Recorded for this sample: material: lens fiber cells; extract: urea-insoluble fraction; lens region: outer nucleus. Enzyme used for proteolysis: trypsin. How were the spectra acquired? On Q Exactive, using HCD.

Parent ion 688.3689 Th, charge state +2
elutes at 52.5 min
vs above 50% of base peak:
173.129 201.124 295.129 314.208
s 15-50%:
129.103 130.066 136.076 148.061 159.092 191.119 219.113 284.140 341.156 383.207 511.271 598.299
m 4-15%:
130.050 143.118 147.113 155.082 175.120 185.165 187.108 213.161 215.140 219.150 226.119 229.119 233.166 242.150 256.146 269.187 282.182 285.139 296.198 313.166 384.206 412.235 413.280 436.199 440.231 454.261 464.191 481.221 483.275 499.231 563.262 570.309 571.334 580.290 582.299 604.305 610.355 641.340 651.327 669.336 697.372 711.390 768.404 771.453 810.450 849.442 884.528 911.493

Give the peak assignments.
148.061 (y1) | 295.129 (y2) | 651.327 (y5) | 201.124 (b2) | 314.208 (b3) | 413.280 (b4) | 571.334 (b6) | 911.493 (b9) | 130.050 (y1-H2O) | 296.198 (b3-H2O) | 610.355 (b7-H2O) | 173.129 (a2) | 155.082 (int. GP) | 185.165 (int. IV-CO) | 187.108 (int. VS) | 191.119 (int. AF-CO) | 213.161 (int. IV) | 219.113 (int. AF) | 226.119 (int. AGP) | 256.146 (int. PW-CO) | 284.140 (int. PW) | 383.207 (int. PWV) | 440.231 (int. GPWV) | 159.092 (W immonium)

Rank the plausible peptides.
SIIVSAGPWVAFE
ID confidence: 0.99
Other possibilities: none in contention

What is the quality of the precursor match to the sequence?
The calculated m/z equals 688.3665; accordingly, the error equals +3.6 ppm.

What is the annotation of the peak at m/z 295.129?
mz=295.129; ion=y2; description=the last 2 residues (FE), charge 1+

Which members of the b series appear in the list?
b2, b3, b4, b6 and b9.

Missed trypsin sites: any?
Zero missed sites.